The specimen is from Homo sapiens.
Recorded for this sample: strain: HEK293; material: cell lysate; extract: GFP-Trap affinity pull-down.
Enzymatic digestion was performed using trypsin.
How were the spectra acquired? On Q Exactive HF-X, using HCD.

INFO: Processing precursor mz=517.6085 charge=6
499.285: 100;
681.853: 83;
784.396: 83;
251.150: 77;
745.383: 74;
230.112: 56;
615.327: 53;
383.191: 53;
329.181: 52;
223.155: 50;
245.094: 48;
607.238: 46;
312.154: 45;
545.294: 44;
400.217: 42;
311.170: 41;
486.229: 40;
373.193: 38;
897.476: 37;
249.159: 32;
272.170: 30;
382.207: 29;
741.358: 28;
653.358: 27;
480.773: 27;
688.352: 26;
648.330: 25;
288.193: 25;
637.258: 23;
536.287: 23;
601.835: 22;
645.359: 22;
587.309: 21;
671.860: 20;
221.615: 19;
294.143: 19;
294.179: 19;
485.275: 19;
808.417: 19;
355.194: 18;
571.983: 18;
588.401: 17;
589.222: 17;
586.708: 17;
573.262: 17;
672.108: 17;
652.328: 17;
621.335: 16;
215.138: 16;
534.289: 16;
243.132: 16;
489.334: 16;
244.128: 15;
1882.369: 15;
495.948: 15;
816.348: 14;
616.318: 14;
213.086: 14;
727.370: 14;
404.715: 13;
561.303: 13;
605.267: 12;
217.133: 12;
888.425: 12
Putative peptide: ATPM(ox)PSRPSTTPFIDKKPTSAKPSSTTPR, strong
Calculated monoisotopic mass: 3099.6023 Da | Precursor mass error: +1.6 ppm | Matched intensity: 17% | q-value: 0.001 | Source protein: Microtubule-associated protein 4 (MAP4, P27816) | Position in protein: 891-919 | Order not shown by the fragments: A1-T11, P12-F13, P18-K22, S25-T27, P28-R29
Annotation: y2 272.170 | y7^2 373.193 | y14^3 495.948 | y15^3 534.289 | y5 561.303 | y16^3 571.983 | y12^2 615.327 | y6 648.330 | y18^3 653.358 | y7-H2O 727.370 | y7 745.383